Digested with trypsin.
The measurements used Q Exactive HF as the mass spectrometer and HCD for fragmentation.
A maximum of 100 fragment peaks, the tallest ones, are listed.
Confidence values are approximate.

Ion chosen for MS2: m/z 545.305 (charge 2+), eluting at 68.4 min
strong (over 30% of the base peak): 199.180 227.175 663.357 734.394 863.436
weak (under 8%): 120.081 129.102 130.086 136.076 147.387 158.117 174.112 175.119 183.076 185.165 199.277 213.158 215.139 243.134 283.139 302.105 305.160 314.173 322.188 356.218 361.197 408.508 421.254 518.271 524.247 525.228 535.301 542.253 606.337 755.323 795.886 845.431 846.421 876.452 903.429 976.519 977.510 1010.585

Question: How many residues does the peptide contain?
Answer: 10 residues in total.

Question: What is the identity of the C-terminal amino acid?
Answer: Arginine (R).

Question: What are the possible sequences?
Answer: LIEAGANVFR, firm

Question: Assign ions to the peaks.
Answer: 120.081: Imm-F; 175.119: y1; 199.180: a2; 215.139: int IE-28; 227.175: b2; 243.134: int IE; 305.160: y2-17; 314.173: int IEA; 322.188: y2; 356.218: b3; 421.254: y3; 518.271: y4-17; 535.301: y4; 606.337: y5; 663.357: y6; 734.394: y7; 845.431: y8-18; 863.436: y8; 976.519: y9